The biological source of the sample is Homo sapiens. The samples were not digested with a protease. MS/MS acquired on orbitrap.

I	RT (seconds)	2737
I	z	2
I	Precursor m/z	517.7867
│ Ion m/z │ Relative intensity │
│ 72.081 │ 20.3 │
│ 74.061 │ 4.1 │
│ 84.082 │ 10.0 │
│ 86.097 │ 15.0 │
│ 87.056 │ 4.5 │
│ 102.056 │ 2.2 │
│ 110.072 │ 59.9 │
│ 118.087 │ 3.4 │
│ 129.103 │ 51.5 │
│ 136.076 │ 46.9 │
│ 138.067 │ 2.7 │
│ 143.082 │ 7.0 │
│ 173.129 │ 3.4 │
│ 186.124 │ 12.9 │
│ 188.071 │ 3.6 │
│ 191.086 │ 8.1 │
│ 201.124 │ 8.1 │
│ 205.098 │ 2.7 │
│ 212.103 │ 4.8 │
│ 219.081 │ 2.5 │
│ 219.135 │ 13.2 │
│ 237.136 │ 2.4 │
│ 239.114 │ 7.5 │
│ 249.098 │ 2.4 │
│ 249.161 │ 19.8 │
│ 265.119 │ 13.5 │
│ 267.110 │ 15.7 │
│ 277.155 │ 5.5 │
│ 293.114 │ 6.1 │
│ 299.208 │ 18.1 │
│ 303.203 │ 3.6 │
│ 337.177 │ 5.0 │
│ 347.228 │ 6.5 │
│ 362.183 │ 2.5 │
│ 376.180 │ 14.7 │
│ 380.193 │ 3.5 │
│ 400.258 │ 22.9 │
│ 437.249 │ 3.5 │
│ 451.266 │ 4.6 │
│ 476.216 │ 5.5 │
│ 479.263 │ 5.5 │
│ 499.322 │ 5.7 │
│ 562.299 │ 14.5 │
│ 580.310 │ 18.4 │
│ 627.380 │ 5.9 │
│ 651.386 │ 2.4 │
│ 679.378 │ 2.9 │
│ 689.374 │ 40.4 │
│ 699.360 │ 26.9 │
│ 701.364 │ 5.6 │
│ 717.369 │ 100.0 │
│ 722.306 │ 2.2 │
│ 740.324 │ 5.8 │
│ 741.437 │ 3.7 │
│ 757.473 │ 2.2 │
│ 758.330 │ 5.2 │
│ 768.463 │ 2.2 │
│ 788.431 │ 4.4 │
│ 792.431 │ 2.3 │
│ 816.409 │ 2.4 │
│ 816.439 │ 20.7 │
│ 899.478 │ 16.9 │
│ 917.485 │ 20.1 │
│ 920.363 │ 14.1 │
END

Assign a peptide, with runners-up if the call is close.
HELVTHVTV (very strong, 99%)

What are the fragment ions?
118.087: y1, 219.135: y2, 768.463: y7, 267.110: b2, 380.193: b3, 479.263: b4, 580.310: b5, 717.369: b6, 816.439: b7, 917.485: b8, 201.124: y2-H2O, 437.249: y4-H2O, 249.098: b2-H2O, 362.183: b3-H2O, 562.299: b5-H2O, 699.360: b6-H2O, 899.478: b8-H2O, 239.114: a2, 451.266: a4, 689.374: a6, 237.136: int HV, 72.081: imm V, 74.061: imm T, 86.097: imm L/I, 102.056: imm E, 110.072: imm H

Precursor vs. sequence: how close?
Since the calculated m/z is 517.7851, the error works out to +3.1 ppm.

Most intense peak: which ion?
What appears at m/z 717.369 is b6, namely the first 6 residues (HELVTH), charge 1+.